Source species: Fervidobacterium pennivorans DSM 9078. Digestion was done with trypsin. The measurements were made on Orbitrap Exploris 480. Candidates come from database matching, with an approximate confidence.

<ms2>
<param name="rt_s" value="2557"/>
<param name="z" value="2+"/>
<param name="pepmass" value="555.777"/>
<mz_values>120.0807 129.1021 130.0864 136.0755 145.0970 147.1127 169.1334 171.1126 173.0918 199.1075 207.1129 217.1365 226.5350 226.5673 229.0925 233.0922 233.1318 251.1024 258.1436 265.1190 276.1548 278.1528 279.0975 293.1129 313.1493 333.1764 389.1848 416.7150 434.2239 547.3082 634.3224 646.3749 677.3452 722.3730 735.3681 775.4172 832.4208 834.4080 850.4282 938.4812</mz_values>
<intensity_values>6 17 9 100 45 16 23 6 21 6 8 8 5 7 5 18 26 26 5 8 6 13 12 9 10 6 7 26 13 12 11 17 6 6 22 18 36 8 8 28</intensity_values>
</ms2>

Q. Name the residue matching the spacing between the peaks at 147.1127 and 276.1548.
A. The observed gap, 129.0421, agrees with the residue mass of glutamate (E), 129.0426.

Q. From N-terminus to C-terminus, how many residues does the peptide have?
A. 9 residues long.

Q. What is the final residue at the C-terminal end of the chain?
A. Lysine, i.e. K.

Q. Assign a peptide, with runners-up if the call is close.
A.
- M(+15.99)IQGEFLEK - secure

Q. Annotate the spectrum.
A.
- 120.0807: imm. F
- 129.1021: y_1-H2O
- 130.0864: y_1-NH3
- 147.1127: y_1
- 233.1318: a_2
- 258.1436: y_2-H2O
- 276.1548: y_2
- 333.1764: y_5^2
- 389.1848: b_3
- 416.7150: y_7-H2O^2
- 722.3730: y_6
- 832.4208: y_7-H2O
- 850.4282: y_7
Likely co-fragmented peptide: TAYEVLTGEK/2 at m/z 555.79, with b_2 173.0918, y_4 434.2239, y_5 547.3082, y_6 646.3749, b_6 677.3452, y_7 775.4172, y_8 938.4812